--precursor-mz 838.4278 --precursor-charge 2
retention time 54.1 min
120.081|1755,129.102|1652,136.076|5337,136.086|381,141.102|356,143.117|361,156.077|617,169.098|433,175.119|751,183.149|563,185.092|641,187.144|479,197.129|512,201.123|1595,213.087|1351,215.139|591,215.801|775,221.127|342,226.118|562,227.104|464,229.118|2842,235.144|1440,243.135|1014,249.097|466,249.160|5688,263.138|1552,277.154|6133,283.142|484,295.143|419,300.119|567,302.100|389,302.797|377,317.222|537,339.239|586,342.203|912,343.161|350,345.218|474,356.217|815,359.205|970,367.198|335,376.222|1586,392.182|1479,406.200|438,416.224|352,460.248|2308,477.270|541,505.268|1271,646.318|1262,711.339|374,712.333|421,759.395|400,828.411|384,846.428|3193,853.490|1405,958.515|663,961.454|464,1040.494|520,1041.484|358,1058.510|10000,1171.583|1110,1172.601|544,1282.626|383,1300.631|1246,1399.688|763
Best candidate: LYVELPDSLGETPSR
Match confidence: high, 99%
PTMs: none
Chemical formula: C74H118N18O26
Error: -3.2 ppm
Intensity explained: 76%
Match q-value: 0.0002
Precursor neutral mass: 1674.841 Da
Residues the ladder does not order: L1-Y2, G10-E11, P13-S14
Peak labels:
  1058.51 y10
  277.15 b2
  249.16 a2
  136.08 imm. Y
  846.43 y8
  229.12 int(VE)
  460.25 y4
  201.12 int(SL)
  376.22 b3
  263.14 int(YV)
  392.18 int(YVE)
  235.14 int(YV-CO)
  213.09 int(PD)
  505.27 b4
  646.32 y6
  1300.63 y12
  1171.58 y11
  243.14 int(EL)
  359.21 y3
  342.20 int(VEL)
  1399.69 y13
  175.12 y1
  185.09 int(PS)
  215.14 int(EL-CO)
  300.12 int(PDS)
  477.27 a4
  1040.49 y10-H2O
  961.45 y9
  759.40 y7
  828.41 y8-H2O
  1282.63 y12-H2O
  1041.48 y10-NH3

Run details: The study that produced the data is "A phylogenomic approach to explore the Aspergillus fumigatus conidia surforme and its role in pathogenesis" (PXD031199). The sample: material: conidial surface peptides (trypsin shaving); medium: potato dextrose agar. Protein cleavage by trypsin. Spectra were acquired on Q Exactive HF.